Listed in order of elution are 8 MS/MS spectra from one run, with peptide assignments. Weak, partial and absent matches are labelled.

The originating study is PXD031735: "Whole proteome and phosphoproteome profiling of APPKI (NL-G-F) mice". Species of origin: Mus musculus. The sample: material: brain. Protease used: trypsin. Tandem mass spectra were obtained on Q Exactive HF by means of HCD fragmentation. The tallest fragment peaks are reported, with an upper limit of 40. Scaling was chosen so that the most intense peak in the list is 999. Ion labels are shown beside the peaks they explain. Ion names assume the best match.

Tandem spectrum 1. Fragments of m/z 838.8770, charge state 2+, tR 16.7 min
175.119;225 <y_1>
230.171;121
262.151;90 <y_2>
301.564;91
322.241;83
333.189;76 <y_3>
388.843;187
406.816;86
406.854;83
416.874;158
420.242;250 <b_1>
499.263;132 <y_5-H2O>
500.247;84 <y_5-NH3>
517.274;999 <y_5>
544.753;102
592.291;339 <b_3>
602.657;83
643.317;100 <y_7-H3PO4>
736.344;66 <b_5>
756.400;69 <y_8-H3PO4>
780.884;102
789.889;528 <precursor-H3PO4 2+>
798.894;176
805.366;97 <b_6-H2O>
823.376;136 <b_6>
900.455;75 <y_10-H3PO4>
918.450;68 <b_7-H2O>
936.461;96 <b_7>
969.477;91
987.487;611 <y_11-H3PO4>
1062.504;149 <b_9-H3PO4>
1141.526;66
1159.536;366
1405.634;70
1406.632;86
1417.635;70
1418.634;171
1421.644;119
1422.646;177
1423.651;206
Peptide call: (+304.21)-DGDSGSLGS(+79.97)PSASR (very high, 99%)
Mods: a TMTpro tag on the N-terminus and phosphorylation on S9
Species: Mus musculus
Measured neutral mass: 1675.739 Da

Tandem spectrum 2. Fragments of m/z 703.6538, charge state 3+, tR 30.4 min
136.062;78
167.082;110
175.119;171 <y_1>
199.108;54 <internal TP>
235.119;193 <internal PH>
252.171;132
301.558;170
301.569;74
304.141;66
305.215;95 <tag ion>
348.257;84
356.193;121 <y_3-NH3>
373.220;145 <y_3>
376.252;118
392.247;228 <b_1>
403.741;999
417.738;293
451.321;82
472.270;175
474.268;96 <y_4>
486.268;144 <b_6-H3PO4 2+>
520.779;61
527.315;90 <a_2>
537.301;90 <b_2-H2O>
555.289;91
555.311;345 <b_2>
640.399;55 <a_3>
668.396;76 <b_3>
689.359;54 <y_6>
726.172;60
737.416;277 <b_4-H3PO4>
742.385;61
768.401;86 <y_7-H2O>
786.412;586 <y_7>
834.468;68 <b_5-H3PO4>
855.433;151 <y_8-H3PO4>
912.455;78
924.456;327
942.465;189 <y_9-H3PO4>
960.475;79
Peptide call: (+304.21)-SYIS(+79.97)PHSS(+79.97)PSQTPTR (very high, 98%)
Mods: a TMTpro tag on the N-terminus, phosphorylation on S4 and phosphorylation on S8
Species: Mus musculus
Measured neutral mass: 2107.940 Da

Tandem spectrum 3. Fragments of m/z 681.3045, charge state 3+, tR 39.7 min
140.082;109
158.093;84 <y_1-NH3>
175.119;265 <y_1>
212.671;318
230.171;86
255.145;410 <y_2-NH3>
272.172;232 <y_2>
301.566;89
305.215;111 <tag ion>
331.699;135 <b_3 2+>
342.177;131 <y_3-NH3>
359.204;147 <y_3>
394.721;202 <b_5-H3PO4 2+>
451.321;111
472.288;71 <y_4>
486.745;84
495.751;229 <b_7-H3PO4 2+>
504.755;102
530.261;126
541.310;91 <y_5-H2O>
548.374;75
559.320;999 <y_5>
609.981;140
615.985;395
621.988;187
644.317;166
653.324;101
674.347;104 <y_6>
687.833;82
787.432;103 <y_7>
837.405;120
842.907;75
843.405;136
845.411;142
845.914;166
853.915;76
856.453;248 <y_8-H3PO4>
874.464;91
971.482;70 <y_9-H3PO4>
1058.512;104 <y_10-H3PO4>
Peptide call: (+304.21)-SNRGS(+79.97)SDS(+79.97)LDSLSPR (high, 85%) / (+304.21)-S(+79.97)NRGSSDS(+79.97)LDSLSPR (very low, 10%)
Mods: a TMTpro tag on the N-terminus, phosphorylation on S5 and phosphorylation on S8
Species: Mus musculus
Measured neutral mass: 2040.892 Da

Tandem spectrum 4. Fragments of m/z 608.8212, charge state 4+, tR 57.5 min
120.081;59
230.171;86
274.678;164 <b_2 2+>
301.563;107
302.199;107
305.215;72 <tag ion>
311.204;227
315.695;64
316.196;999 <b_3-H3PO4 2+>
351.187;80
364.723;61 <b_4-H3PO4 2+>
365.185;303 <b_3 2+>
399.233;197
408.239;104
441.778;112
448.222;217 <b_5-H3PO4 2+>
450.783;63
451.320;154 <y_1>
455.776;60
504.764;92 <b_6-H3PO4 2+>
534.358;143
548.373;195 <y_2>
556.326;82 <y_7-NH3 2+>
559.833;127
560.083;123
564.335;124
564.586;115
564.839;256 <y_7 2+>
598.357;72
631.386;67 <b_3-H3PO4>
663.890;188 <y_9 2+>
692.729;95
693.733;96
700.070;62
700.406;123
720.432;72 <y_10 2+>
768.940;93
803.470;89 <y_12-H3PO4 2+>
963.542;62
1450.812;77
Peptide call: (+304.21)-SRT(+79.97)PS(+79.97)LPTPPTREPK(+304.21) (very high, 98%)
Mods: a TMTpro tag on the N-terminus, phosphorylation on T3, phosphorylation on S5 and a TMTpro tag on K15
Species: Mus musculus
Measured neutral mass: 2431.256 Da

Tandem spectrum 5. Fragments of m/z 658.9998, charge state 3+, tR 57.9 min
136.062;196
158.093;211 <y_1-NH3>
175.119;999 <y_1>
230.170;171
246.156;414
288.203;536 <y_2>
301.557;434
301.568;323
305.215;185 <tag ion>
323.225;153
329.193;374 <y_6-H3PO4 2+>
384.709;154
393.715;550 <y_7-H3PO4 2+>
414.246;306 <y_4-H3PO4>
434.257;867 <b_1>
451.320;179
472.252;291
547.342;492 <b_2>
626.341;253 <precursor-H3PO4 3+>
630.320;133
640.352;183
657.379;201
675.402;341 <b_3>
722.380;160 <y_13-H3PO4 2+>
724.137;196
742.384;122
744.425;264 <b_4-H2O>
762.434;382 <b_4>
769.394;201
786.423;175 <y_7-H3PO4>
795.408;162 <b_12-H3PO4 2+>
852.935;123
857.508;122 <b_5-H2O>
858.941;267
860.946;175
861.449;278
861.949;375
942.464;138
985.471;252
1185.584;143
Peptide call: (+304.21)-EIQSITDESRGS(+79.97)IR (high, 95%)
Mods: a TMTpro tag on the N-terminus and phosphorylation on S12
Species: Mus musculus
Measured neutral mass: 1973.978 Da

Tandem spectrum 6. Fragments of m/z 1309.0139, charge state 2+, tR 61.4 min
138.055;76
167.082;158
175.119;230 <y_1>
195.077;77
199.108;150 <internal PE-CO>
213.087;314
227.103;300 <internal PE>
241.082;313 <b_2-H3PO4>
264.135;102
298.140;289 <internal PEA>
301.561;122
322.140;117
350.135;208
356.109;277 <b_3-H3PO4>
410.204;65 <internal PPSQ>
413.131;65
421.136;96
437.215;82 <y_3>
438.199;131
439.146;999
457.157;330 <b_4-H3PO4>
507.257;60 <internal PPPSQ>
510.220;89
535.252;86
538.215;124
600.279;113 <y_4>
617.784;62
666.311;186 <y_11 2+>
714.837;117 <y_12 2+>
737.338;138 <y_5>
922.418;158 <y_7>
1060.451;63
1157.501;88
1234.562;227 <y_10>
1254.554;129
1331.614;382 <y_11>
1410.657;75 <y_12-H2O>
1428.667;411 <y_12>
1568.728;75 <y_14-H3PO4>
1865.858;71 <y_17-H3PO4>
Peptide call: (+42.01)-S(+79.97)EDTVPEAAS(+79.97)PPPSQGQHYFDR (high, 95%) / (+42.01)-SEDT(+79.97)VPEAAS(+79.97)PPPSQGQHYFDR (very low, 5%)
Mods: acetylation on the N-terminus, phosphorylation on S1 and phosphorylation on S10
Species: Mus musculus
Measured neutral mass: 2616.013 Da

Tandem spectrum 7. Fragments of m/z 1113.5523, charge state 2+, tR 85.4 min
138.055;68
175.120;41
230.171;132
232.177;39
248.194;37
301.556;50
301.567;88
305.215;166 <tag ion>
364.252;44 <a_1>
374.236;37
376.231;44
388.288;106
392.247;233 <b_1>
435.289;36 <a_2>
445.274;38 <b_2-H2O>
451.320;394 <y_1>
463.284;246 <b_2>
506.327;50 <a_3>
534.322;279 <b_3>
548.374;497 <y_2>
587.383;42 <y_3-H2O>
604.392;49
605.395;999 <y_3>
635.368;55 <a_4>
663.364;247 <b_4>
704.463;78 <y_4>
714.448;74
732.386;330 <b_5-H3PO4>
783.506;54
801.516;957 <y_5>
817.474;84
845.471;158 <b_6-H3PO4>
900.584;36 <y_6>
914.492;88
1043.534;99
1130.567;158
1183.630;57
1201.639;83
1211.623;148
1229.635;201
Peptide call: (+304.21)-SAAES(+79.97)ISES(+79.97)VPVGPK(+304.21) (low, 45%) / (+304.21)-SAAES(+79.97)IS(+79.97)ESVPVGPK(+304.21) (low, 45%) / (+304.21)-SAAESIS(+79.97)ES(+79.97)VPVGPK(+304.21) (very low, 5%)
Species: Mus musculus
Measured neutral mass: 2225.090 Da

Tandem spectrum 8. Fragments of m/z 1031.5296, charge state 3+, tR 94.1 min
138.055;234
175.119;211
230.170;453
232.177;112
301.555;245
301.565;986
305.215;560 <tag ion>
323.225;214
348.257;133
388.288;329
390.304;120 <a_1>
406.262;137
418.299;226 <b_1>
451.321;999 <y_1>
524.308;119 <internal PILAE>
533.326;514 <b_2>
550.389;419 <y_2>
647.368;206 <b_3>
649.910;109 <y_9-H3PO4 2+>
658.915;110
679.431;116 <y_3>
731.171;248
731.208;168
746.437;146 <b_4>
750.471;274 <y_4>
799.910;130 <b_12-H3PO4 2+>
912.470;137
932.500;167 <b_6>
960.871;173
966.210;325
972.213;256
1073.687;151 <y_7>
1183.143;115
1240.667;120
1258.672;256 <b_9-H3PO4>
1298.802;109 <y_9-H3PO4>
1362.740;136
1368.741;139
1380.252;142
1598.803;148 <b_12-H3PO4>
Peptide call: (+304.21)-LDNVGETRS(+79.97)PQDRS(+79.97)PILAEVK(+304.21) (high, 85%) / (+304.21)-LDNVGET(+79.97)RSPQDRS(+79.97)PILAEVK(+304.21) (very low, 10%)
Mods: a TMTpro tag on the N-terminus, phosphorylation on S9, phosphorylation on S14 and a TMTpro tag on K21
Species: Mus musculus
Measured neutral mass: 3091.567 Da